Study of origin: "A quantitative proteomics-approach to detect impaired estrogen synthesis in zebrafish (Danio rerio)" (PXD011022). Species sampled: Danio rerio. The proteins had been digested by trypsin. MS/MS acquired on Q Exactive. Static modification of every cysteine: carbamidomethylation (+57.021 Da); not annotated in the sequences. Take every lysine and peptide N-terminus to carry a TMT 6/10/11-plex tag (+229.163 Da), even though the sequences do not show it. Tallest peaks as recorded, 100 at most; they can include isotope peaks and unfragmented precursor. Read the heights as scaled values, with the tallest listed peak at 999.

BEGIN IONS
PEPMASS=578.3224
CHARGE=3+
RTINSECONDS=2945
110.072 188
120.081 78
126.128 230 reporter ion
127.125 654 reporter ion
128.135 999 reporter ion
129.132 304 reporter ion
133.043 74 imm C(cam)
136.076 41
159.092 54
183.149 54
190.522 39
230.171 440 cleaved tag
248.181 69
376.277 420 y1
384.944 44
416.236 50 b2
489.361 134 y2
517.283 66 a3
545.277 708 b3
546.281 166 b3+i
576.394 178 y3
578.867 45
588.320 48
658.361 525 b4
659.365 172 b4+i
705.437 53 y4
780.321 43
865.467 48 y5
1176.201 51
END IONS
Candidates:
- EGELPICESLK - 0.99
Mods: only the fixed ones
Theoretical neutral mass: 1731.9483 Da
Intensity explained: 87%
Backbone bonds with an ion: 8 of 10
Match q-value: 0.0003